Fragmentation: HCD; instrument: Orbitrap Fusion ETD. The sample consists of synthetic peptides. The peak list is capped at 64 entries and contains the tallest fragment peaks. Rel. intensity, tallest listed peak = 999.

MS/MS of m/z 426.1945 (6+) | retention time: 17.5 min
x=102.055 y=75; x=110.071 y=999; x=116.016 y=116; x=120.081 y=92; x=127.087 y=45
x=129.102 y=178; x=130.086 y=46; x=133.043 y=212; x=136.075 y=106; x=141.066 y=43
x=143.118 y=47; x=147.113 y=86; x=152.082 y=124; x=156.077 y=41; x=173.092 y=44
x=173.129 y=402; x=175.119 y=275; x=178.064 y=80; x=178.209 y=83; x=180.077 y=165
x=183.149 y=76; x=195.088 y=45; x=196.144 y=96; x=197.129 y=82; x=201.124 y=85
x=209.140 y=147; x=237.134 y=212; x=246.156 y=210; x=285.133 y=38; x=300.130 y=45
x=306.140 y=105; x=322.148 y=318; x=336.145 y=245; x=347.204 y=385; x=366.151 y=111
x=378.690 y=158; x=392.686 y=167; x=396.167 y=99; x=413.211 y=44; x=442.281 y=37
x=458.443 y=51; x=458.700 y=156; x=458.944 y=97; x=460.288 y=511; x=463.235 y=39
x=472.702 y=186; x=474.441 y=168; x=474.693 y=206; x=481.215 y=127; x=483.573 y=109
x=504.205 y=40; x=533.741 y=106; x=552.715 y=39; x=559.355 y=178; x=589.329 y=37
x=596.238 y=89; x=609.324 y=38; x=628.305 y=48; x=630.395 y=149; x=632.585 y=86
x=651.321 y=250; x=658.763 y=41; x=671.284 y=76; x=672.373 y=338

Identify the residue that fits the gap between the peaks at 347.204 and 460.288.
Measured gap 113.084 versus residue mass 113.084: a match to leucine or isoleucine (L/I).

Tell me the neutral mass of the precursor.
2551.123 Da. Working: subtract the proton mass 1.00728 from the m/z, then multiply by 6.

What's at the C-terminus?
Arginine (R)

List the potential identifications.
HVHC(cam)HLC(cam)C(cam)PDGHM(ox)QHAVLTAR
Certainty: very high, 99%
Close rivals: -

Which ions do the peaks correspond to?
110.071 imm(H)
460.288 y4
347.204 y3
175.119 y1
336.145 b5^2
133.043 imm(C(cam))
237.134 b2
246.156 y2
472.702 b7^2
559.355 y5
392.686 b6^2
630.395 y6
209.140 a2
483.573 y13^3
671.284 b5
195.088 GH internal
173.092 TA internal
658.763 b10^2
504.205 b12^3
552.715 b8^2
442.281 y4-H2O